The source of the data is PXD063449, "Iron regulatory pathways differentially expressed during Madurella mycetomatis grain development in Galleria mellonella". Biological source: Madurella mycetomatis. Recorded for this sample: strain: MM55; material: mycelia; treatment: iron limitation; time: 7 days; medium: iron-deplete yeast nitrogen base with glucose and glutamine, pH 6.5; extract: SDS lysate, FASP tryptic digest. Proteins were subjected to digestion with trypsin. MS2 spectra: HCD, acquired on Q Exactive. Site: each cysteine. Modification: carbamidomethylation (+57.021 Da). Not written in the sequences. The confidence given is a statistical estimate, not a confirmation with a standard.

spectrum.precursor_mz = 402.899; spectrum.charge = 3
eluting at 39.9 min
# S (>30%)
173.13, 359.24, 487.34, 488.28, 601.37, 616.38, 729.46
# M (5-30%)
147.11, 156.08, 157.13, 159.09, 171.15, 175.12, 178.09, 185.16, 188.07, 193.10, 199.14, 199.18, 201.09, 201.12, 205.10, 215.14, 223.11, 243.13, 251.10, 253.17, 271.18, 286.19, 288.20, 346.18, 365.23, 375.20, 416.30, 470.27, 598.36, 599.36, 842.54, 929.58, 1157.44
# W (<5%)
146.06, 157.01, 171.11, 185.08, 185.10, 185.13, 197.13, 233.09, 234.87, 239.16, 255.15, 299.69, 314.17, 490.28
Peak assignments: 147.11 -> y1, 416.30 -> y3, 487.34 -> y4, 616.38 -> y5, 729.46 -> y6, 365.23 -> y6++, 842.54 -> y7, 929.58 -> y8, 286.19 -> y2-NH3, 598.36 -> y5-H2O, 299.69 -> y5-H2O++, 157.13 -> internal AL-CO, 173.13 -> internal SI-CO, 185.13 -> internal AL, 201.09 -> internal EA, 201.12 -> internal SI, 215.14 -> internal IE-CO, 223.11 -> internal YS-CO, 233.09 -> internal YS-H2O, 243.13 -> internal IE, 251.10 -> internal YS, 314.17 -> internal IEA, 470.27 -> internal EALR
Candidate sequences: {"GGYSIIEALRK": "99%"}
Modifications: none; Monoisotopic mass: 1205.6768 Da; Share of listed intensity explained: 61%; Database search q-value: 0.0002